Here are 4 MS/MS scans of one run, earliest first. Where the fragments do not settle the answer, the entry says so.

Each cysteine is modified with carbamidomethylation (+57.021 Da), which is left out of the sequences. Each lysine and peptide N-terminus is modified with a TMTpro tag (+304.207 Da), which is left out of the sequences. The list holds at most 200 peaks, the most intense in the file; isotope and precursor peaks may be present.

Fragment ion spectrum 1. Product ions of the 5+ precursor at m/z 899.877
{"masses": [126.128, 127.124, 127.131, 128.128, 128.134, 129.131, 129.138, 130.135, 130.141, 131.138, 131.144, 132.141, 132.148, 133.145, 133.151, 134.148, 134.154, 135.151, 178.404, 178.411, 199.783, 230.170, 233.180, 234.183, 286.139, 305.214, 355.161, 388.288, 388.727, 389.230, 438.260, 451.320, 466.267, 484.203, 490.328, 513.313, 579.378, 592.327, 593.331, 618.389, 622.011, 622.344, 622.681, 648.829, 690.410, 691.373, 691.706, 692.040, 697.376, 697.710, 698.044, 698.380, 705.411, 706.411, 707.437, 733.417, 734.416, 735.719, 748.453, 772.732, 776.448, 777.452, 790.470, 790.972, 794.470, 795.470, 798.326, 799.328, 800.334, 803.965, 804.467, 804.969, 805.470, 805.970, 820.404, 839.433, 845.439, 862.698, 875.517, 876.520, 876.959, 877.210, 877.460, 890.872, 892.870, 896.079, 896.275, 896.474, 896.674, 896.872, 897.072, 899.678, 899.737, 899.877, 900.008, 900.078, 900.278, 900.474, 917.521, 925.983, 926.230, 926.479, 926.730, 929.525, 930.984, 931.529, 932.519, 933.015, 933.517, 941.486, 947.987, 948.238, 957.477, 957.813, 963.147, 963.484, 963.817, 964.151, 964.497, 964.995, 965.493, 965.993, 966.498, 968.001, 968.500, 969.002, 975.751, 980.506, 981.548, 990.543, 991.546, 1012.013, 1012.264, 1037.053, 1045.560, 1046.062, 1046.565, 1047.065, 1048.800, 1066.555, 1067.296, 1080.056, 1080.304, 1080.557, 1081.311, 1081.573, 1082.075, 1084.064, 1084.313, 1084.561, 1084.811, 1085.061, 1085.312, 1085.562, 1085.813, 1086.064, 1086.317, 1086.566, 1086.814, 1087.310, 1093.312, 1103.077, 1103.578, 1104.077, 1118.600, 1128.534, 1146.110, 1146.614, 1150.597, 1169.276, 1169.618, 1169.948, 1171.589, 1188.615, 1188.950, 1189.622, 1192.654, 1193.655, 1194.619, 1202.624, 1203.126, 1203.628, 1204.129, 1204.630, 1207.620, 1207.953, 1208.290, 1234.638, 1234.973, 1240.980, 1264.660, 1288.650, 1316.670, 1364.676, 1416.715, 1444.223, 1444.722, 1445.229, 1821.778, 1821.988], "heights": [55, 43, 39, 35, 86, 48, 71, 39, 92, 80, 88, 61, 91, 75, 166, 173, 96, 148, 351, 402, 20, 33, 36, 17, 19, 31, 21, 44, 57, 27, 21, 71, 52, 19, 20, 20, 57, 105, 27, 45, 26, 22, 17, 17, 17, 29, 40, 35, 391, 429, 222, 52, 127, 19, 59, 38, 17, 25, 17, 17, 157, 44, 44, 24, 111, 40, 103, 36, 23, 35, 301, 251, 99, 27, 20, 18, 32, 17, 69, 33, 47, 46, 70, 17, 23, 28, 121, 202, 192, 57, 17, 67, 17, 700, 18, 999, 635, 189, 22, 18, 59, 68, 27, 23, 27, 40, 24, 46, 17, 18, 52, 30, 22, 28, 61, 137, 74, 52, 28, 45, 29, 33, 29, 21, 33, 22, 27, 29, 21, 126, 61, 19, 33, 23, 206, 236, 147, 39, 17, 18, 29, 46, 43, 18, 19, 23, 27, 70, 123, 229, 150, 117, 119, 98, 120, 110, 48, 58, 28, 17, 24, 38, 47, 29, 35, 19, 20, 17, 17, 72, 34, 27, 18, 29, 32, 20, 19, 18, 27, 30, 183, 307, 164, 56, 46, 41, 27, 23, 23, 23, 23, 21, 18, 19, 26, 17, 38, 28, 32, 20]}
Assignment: SEALAVDGAGKPGAEEAQDPEGKGEQEHSQQK isolated at M+1
P(correct): 0.98
Also possible: -
Elemental formula: C166[13C]28H313N45[15N]8O67
Explained intensity: 66%
Interpreted peaks: 126.13 [tag reporter] | 127.12 [tag reporter] | 127.13 [tag reporter] | 128.13 [tag reporter] | 128.13 [tag reporter] | 129.13 [tag reporter] | 129.14 [tag reporter] | 130.14 [tag reporter] | 130.14 [tag reporter] | 131.14 [tag reporter] | 131.14 [tag reporter] | 132.14 [tag reporter] | 132.15 [tag reporter] | 133.15 [tag reporter] | 133.15 [tag reporter] | 134.15 [tag reporter] | 134.15 [tag reporter] | 135.15 [tag reporter] | 286.14 [internal AVD] | 305.21 [intact tag] | 355.16 [internal PGAE] | 451.32 [y1] | 466.27 [y5²⁺] | 484.20 [internal PGAEE] | 579.38 [y2] | 592.33 [b3] | 593.33 [b3 M+1] | 618.39 [internal GAGK] | 622.01 [y11³⁺] | 622.34 [y11³⁺ M+1] | 622.68 [y11³⁺ M+2] | 690.41 [y3-NH3] | 697.38 [y13³⁺] | 697.71 [y13³⁺ M+1] | 698.04 [y13³⁺ M+2] | 698.38 [y13³⁺ M+3] | 705.41 [b4] | 706.41 [b4 M+1] | 707.44 [y3] | 735.72 [y14³⁺] | 748.45 [a5] | 776.45 [b5] | 777.45 [b5 M+1] | 794.47 [y4] | 795.47 [y4 M+1] | 804.47 [b11²⁺] | 804.97 [b11²⁺ M+1] | 805.47 [b11²⁺ M+2] | 805.97 [b11²⁺ M+3] | 875.52 [b6] | 876.52 [b6 M+1] | 896.08 [parent-H2O⁵⁺] | 896.28 [parent-NH3⁵⁺] | 896.47 [parent-NH3⁵⁺ M+1] | 896.67 [parent-NH3⁵⁺ M+2] | 896.87 [parent-NH3⁵⁺ M+3] | 899.68 [parent⁵⁺] | 899.88 [parent⁵⁺ M+1] | 900.08 [parent⁵⁺ M+2] | 900.28 [parent⁵⁺ M+3] | 931.53 [y5] | 932.52 [y11²⁺] | 933.02 [y11²⁺ M+1] | 933.52 [y11²⁺ M+2] | 963.15 [y21³⁺] | 963.48 [y21³⁺ M+1] | 963.82 [y21³⁺ M+2] | 964.15 [y21³⁺ M+3] | 981.55 [b15²⁺] | 990.54 [b7] | 991.55 [b7 M+1] | 1037.05 [b16-H2O²⁺] | 1045.56 [y13²⁺] | 1046.06 [y13²⁺ M+1] | 1046.57 [y13²⁺ M+2] | 1047.07 [y13²⁺ M+3] | 1103.08 [y14²⁺] | 1103.58 [y14²⁺ M+1] | 1104.08 [y14²⁺ M+2] | 1118.60 [b9] | 1194.62 [b19-NH3²⁺] | 1202.62 [y16²⁺] | 1203.13 [b19²⁺] | 1203.63 [b19²⁺ M+1] | 1204.13 [b19²⁺ M+2] | 1204.63 [b19²⁺ M+3] | 1444.22 [y21²⁺] | 1444.72 [y21²⁺ M+1] | 1445.23 [y21²⁺ M+2]

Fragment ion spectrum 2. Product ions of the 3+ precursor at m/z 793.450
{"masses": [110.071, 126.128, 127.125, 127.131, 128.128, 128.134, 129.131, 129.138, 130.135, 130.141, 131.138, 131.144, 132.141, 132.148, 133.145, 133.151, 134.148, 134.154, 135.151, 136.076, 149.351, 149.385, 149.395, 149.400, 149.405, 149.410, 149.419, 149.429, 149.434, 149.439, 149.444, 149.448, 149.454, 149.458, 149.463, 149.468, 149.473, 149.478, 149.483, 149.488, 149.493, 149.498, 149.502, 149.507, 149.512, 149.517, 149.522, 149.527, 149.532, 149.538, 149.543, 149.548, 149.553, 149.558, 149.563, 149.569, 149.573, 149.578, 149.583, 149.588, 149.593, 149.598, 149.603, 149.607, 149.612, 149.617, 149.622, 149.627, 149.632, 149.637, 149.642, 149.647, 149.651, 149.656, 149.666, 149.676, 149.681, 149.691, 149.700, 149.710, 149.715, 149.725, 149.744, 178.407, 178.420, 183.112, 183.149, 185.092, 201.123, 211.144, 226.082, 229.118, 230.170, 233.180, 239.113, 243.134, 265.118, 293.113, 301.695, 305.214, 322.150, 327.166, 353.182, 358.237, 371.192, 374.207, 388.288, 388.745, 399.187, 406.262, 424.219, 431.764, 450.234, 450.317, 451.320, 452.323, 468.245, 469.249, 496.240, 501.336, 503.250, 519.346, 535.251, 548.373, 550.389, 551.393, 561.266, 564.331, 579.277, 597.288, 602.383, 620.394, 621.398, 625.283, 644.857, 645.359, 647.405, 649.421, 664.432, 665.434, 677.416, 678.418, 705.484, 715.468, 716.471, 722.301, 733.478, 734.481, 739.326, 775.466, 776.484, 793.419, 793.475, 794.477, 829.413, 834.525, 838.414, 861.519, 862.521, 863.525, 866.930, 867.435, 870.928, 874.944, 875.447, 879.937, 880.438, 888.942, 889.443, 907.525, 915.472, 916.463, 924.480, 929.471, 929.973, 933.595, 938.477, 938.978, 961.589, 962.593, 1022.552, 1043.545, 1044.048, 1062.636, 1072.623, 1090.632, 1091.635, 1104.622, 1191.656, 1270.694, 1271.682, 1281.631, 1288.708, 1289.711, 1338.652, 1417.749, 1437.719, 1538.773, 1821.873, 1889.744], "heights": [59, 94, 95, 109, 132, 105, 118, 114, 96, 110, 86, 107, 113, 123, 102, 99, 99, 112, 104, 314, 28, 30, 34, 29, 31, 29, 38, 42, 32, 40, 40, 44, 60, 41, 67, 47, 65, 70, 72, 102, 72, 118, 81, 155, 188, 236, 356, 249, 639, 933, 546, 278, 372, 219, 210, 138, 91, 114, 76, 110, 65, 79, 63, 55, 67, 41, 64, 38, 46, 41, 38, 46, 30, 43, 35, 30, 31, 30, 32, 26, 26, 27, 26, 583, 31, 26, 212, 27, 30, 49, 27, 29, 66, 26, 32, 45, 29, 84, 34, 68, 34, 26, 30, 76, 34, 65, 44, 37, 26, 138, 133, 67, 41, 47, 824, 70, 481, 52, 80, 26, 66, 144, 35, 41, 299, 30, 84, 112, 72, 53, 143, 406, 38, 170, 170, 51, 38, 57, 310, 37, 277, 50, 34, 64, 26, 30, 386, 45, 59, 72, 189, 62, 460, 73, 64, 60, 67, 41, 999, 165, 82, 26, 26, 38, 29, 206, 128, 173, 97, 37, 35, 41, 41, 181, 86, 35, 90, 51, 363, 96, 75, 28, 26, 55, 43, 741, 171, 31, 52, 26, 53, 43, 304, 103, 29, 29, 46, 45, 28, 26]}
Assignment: TITLEVEPSDT(-18.01)IENVK
P(correct): 0.30
Also possible: TITLEVEPSDTIE(-18.01)NVK, probability 0.20; TITLEVEPS(-18.01)DTIENVK, probability 0.20; TITLEVEPSD(-18.01)TIENVK, probability 0.15
Interpreted peaks for the leading candidate: 126.13 [tag reporter] | 127.13 [tag reporter] | 127.13 [tag reporter] | 128.13 [tag reporter] | 128.13 [tag reporter] | 129.13 [tag reporter] | 129.14 [tag reporter] | 130.14 [tag reporter] | 130.14 [tag reporter] | 131.14 [tag reporter] | 131.14 [tag reporter] | 132.14 [tag reporter] | 132.15 [tag reporter] | 133.15 [tag reporter] | 133.15 [tag reporter] | 134.15 [tag reporter] | 134.15 [tag reporter] | 135.15 [tag reporter] | 305.21 [intact tag] | 399.19 [internal SDT(-18.01)I] | 406.26 [b1] | 451.32 [y1] | 452.32 [y1 M+1] | 496.24 [internal PSDT(-18.01)I] | 501.34 [b2-H2O] | 519.35 [b2] | 550.39 [y2] | 551.39 [y2 M+1] | 602.38 [b3-H2O] | 620.39 [b3] | 621.40 [b3 M+1] | 625.28 [internal PSDT(-18.01)IE] | 644.86 [y9²⁺] | 645.36 [y9²⁺ M+1] | 647.41 [y3-NH3] | 664.43 [y3] | 665.43 [y3 M+1] | 705.48 [a4] | 715.47 [b4-H2O] | 716.47 [b4-H2O M+1] | 733.48 [b4] | 734.48 [b4 M+1] | 775.47 [y4-H2O] | 834.53 [a5] | 862.52 [b5] | 863.53 [b5 M+1] | 933.60 [a6] | 961.59 [b6] | 962.59 [b6 M+1] | 1062.64 [a7] | 1072.62 [b7-H2O] | 1090.63 [b7] | 1091.64 [b7 M+1] | 1104.62 [y7] | 1191.66 [y8] | 1270.69 [y9-H2O] | 1271.68 [y9-NH3] | 1288.71 [y9] | 1289.71 [y9 M+1] | 1417.75 [y10]

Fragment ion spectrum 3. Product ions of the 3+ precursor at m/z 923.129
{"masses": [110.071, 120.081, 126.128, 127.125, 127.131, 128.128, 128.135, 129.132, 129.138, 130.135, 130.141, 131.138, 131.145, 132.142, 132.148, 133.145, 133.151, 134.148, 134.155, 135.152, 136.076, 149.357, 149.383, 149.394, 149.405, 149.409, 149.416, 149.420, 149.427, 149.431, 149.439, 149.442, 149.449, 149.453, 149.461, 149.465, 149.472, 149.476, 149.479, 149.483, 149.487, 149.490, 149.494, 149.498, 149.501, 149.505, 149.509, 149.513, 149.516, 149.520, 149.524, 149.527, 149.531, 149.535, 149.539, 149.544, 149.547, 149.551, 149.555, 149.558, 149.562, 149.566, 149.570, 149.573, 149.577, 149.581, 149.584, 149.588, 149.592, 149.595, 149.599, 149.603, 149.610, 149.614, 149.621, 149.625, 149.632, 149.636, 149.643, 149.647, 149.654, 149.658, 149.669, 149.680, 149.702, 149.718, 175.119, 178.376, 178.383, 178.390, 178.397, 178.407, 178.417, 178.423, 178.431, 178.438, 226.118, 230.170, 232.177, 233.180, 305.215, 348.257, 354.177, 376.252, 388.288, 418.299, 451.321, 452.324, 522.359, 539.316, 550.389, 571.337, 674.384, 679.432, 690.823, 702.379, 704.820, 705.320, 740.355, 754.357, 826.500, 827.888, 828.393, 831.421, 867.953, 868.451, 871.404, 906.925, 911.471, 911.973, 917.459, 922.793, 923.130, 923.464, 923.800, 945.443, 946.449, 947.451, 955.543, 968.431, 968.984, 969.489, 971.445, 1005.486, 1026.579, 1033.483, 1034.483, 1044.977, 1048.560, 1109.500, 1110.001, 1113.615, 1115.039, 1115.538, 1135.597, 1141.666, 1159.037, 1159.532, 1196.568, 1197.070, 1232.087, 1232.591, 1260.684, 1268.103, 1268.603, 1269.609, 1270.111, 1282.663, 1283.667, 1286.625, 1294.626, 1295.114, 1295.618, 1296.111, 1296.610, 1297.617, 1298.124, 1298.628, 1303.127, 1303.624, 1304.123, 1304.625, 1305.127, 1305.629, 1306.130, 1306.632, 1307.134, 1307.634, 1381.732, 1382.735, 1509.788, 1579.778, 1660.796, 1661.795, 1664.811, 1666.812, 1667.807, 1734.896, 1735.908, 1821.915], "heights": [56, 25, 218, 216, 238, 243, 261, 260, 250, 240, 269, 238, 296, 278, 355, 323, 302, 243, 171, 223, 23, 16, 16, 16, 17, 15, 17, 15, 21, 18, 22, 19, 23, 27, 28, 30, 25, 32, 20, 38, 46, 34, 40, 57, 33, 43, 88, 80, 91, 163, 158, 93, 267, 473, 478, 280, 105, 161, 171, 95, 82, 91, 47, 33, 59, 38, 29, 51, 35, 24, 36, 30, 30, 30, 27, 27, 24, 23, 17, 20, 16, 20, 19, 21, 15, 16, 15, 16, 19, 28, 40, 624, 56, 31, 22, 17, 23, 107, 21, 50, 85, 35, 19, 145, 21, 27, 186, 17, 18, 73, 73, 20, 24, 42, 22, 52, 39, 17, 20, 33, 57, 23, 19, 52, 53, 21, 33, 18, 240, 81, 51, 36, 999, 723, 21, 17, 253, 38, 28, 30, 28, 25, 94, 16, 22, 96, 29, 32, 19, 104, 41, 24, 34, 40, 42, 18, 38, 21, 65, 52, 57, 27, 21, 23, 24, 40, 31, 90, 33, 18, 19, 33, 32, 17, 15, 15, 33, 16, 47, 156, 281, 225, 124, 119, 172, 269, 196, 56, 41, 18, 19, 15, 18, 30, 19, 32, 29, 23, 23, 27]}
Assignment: AYYEDSPQQVFSAEFEVK and a sodium ion in place of a proton (+21.982 Da), position not fixed by the fragments
P(correct): 0.90
Also possible: -
Interpreted peaks: 120.08 [immonium F] | 126.13 [tag reporter] | 127.13 [tag reporter] | 127.13 [tag reporter] | 128.13 [tag reporter] | 128.14 [tag reporter] | 129.13 [tag reporter] | 129.14 [tag reporter] | 130.14 [tag reporter] | 130.14 [tag reporter] | 131.14 [tag reporter] | 131.15 [tag reporter] | 132.14 [tag reporter] | 132.15 [tag reporter] | 133.15 [tag reporter] | 133.15 [tag reporter] | 134.15 [tag reporter] | 134.16 [tag reporter] | 135.15 [tag reporter] | 136.08 [immonium Y] | 305.22 [intact tag] | 348.26 [a1] | 354.18 [internal PQQ] | 376.25 [b1] | 451.32 [y1] | 452.32 [y1 M+1] | 539.32 [b2] | 550.39 [y2] | 674.38 [a3] | 679.43 [y3] | 702.38 [b3] | 826.50 [y4] | 831.42 [b4] | 867.95 [y12²⁺] | 868.45 [y12²⁺ M+1] | 911.47 [y13²⁺] | 911.97 [y13²⁺ M+1] | 917.46 [parent-NH3³⁺] | 923.13 [parent³⁺] | 923.46 [parent³⁺ M+1] | 923.80 [parent³⁺ M+2] | 946.45 [b5] | 947.45 [b5 M+1] | 968.98 [y14²⁺] | 969.49 [y14²⁺ M+1] | 1005.49 [a6] | 1033.48 [b6] | 1034.48 [b6 M+1] | 1048.56 [y6] | 1115.04 [y16²⁺] | 1115.54 [y16²⁺ M+1] | 1135.60 [y7] | 1196.57 [y17²⁺] | 1197.07 [y17²⁺ M+1] | 1282.66 [y8] | 1283.67 [y8 M+1] | 1381.73 [y9] | 1382.74 [y9 M+1] | 1509.79 [y10] | 1734.90 [y12] | 1735.91 [y12 M+1]

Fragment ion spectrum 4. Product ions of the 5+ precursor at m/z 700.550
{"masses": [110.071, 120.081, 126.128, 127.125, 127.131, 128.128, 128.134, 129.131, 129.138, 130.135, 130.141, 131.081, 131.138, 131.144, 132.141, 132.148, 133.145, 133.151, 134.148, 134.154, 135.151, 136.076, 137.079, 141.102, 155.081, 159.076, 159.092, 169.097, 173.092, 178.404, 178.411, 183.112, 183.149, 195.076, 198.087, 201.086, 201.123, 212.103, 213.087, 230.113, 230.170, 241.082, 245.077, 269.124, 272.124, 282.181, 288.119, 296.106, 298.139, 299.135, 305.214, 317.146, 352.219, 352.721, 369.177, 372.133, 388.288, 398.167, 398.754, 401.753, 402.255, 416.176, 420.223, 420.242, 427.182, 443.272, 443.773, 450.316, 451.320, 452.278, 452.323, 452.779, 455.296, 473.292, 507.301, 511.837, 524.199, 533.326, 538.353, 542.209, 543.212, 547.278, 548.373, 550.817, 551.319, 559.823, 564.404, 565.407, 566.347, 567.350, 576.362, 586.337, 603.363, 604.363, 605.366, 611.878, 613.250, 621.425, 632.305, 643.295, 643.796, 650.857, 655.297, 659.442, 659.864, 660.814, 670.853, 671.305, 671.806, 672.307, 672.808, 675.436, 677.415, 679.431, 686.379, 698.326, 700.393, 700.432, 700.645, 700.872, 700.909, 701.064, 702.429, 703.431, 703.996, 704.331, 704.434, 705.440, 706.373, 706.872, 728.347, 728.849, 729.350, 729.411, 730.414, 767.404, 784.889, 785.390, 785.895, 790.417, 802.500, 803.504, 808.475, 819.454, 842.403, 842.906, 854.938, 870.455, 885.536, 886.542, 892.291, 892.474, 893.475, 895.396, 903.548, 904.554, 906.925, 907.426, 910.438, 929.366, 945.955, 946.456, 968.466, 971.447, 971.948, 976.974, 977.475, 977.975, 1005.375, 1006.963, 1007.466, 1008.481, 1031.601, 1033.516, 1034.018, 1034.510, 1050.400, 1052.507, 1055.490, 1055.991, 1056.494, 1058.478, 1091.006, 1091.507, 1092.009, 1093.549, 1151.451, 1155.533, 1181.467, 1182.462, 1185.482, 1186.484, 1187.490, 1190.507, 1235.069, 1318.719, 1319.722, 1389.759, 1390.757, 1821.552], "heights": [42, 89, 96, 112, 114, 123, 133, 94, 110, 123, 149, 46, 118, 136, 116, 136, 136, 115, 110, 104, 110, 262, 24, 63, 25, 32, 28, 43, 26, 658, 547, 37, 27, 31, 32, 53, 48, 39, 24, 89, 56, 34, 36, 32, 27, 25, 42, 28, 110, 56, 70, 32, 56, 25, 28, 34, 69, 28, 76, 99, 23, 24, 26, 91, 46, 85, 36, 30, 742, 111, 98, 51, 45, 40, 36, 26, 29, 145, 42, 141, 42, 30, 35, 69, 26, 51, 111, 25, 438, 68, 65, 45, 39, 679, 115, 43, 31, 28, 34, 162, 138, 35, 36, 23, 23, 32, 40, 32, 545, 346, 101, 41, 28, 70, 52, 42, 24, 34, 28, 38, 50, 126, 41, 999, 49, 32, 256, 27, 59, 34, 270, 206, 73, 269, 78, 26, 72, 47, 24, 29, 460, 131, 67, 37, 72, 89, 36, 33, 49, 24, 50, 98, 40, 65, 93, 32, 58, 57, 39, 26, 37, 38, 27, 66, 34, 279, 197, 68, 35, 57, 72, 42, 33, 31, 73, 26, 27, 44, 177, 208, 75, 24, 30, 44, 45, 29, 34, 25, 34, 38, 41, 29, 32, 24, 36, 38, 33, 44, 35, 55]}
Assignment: unidentified

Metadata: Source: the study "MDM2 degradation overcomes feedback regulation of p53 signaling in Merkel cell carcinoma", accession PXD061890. Sample organism: Homo sapiens. Cells lysed in 8 M urea/EPPS, reduced (TCEP), alkylated (iodoacetamide), methanol-chloroform precipitated, trypsin digested, TMT labelled and fractionated; analysed on Orbitrap Fusion Lumos. Digested with trypsin. Recorded with HCD fragmentation (instrument: Orbitrap Fusion Lumos).